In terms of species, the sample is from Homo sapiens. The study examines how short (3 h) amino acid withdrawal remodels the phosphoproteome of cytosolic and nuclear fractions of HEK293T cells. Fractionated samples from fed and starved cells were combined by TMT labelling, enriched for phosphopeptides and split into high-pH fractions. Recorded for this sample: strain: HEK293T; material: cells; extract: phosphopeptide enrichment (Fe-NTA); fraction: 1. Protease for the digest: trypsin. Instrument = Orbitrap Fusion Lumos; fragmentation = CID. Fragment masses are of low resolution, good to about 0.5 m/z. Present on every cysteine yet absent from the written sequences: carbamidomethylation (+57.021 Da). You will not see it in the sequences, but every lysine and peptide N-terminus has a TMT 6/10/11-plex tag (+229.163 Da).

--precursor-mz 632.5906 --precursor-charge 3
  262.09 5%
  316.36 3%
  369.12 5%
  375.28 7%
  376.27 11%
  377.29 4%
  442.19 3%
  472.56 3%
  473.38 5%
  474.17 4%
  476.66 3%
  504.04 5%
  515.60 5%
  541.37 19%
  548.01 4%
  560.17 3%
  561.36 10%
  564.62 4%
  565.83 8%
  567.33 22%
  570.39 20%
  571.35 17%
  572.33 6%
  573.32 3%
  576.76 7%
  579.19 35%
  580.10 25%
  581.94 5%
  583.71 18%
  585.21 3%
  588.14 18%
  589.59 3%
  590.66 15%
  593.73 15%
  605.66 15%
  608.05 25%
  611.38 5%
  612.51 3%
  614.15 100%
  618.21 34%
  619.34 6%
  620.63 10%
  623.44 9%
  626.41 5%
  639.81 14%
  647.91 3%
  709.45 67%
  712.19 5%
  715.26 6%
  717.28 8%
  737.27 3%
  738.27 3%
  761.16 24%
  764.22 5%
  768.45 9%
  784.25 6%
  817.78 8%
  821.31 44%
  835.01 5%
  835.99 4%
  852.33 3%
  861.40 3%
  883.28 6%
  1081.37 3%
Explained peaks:
- y2 +SR, 262.09
- y3 +L, 375.28
- y4 +E, 504.04
- y5 +N, 618.21
- y6 +V, 717.28
- y9++ +DS[Phospho]E, 564.62
- b5, 883.28
- b8++ +S[Phospho]EV, 639.81
- b10++ +NE, 761.16
- b11++ +L, 817.78
- b12++ +S, 861.40
- b6-H3PO4++, 476.66
- b7-H3PO4, 1081.37
- b7-H3PO4++, 541.37
- b9-H3PO4++, 647.91
- b10-H3PO4++, 712.19
- a1, 369.12
- b8-H3PO4++ or b7++, 590.66
- b4 or b11-H3PO4++, 768.45
- y5 isotope, 619.34
Peptide matches:
- S[Phospho]QDQDS[Phospho]EVNELSR - confident
PTMs: phosphorylation on S1 and phosphorylation on S6; Molecular formula: C66[13C]4H117N20[15N]O36P2; Calculated mass: 1894.7550 Da; Precursor mass error: -2.6 ppm; Cleavages seen: 8 of 12; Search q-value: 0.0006; From protein: Zinc finger CCCH domain-containing protein 18 (ZC3H18, Q86VM9); Position in protein: 78-90